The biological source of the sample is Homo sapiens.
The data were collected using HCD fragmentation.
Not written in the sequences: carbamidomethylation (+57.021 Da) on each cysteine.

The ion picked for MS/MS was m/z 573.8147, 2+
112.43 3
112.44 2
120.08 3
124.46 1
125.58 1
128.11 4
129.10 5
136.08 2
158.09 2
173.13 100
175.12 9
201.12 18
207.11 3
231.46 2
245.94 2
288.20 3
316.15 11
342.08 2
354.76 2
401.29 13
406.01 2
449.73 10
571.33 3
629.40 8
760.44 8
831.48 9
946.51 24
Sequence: TVDAMLDLIR
Reliability: high, 99%
PTMs: none; Chemical formula: C49H87N13O16S; Calculated mass: 1145.6114 Da; Share of listed intensity explained: 82%; Backbone bonds with an ion: 7 of 9; Protein match: Excitatory amino acid transporter 3 (SLC1A1, P43005); Location: 138-147; Precursor neutral mass: 1145.615 Da; Residues the ladder does not order: T1-V2, L6-D7
Labelled peaks:
- 158.09: y1-NH3
- 173.13: a2
- 175.12: y1
- 201.12: b2
- 288.20: y2
- 316.15: b3
- 401.29: y3
- 629.40: y5
- 760.44: y6
- 831.48: y7
- 946.51: y8